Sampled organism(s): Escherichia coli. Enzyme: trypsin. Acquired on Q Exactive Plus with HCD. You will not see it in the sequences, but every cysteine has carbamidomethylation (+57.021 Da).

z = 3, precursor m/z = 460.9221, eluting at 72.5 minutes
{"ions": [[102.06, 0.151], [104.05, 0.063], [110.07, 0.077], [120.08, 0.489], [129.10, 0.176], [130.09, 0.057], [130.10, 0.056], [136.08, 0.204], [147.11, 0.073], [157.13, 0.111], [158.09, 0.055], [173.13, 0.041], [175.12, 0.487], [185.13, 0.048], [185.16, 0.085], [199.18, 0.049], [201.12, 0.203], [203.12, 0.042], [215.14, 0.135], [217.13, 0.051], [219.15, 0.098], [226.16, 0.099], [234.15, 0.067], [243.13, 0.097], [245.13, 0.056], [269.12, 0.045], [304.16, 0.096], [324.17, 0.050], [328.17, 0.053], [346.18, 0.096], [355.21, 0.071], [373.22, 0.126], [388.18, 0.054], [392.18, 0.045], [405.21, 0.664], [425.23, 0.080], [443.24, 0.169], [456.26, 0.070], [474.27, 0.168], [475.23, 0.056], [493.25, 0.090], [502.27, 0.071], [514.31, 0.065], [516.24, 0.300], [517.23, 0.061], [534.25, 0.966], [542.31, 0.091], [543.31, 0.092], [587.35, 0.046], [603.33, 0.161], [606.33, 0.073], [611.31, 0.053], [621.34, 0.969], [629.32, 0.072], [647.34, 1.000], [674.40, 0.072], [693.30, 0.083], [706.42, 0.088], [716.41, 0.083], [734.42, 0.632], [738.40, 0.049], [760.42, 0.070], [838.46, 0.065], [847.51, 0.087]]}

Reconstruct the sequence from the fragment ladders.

With a charge of 3+, the precursor at m/z 460.9221 amounts to 1379.744 Da as a neutral molecule.

y series, reading in from the C-terminus, initial value water plus a proton (19.018):
y1 175.12: +156.10 = R
y2 304.16: +129.04 = E
y3 405.21: +101.05 = T
y4 534.25: +129.04 = E
y5 647.34: +113.09 = L/I
y6 760.42: +113.08 = L/I
Delta (MH+ - last y): 620.33 = residues not identified by this step

With a proton (1.007) as the starting point, the b ladder from the N-terminus reads:
b2 226.16: +225.15 = tentatively K + P, order unknown
b3 373.22: +147.06 = F
b4 474.27: +101.05 = T
b5 621.34: +147.07 = F
b6 734.42: +113.08 = L/I
b7 847.51: +113.09 = L/I

What the steps support is [225.15 Da]FTFLLETER; they leave the rest open. L is written for L/I.

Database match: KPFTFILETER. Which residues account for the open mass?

Gap 225.15 -> KP (225.148)
The whole peptide comes to 1379.745 Da, against 1379.744 measured.

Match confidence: 99%
Peak annotations: 102.06 -> imm(E), 120.08 -> imm(F), 158.09 -> y1-NH3, 175.12 -> y1, 215.14 -> internal LE-CO, 217.13 -> internal PF-CO, 226.16 -> b2, 243.13 -> internal LE, 245.13 -> internal PF, 304.16 -> y2, 324.17 -> y5++, 328.17 -> internal PFT-H2O, 346.18 -> internal PFT, 355.21 -> b3-H2O, 373.22 -> b3, 388.18 -> y3-NH3, 405.21 -> y3, 456.26 -> b4-H2O, 474.27 -> b4, 493.25 -> internal PFTF, 516.24 -> y4-H2O, 534.25 -> y4, 603.33 -> b5-H2O, 606.33 -> internal PFTFI, 621.34 -> b5, 629.32 -> y5-H2O, 647.34 -> y5, 716.41 -> b6-H2O, 734.42 -> b6, 760.42 -> y6, 847.51 -> b7